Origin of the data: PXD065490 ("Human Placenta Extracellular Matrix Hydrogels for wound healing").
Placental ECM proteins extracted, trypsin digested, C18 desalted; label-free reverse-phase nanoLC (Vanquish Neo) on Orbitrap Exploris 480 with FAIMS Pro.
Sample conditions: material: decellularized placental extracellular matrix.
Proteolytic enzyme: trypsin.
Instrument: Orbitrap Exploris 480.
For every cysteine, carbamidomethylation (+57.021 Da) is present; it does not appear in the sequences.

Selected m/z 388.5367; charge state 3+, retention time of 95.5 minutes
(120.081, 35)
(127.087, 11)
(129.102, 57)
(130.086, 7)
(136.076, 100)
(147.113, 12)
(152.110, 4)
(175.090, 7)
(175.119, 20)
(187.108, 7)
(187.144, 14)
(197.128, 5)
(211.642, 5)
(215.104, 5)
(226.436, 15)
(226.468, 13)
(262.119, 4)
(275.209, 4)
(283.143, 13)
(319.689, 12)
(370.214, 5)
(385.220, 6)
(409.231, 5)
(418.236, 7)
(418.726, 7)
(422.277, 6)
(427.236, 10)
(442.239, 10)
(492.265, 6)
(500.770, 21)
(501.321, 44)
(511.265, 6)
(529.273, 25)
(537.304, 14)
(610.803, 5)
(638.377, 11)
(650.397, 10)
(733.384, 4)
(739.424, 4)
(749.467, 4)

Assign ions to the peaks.
120.081: Imm-F | 136.076: Imm-Y | 152.110: y2(2+) | 175.119: y1 | 262.119: int FN | 283.143: a2 | 319.689: y5(2+) | 370.214: y6(2+) | 418.236: y7-18(2+) | 418.726: y7-17(2+) | 427.236: y7(2+) | 500.770: y8(2+) | 501.321: y4 | 638.377: y5 | 739.424: y6

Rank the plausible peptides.
YFNTHPTKR, probability 0.99

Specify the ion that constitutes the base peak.
The annotation at m/z 136.076 is Imm-Y, which stands for the immonium ion of tyrosine.

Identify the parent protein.
Collagen alpha-3(VI) chain (COL6A3, P12111), residues 498 to 506.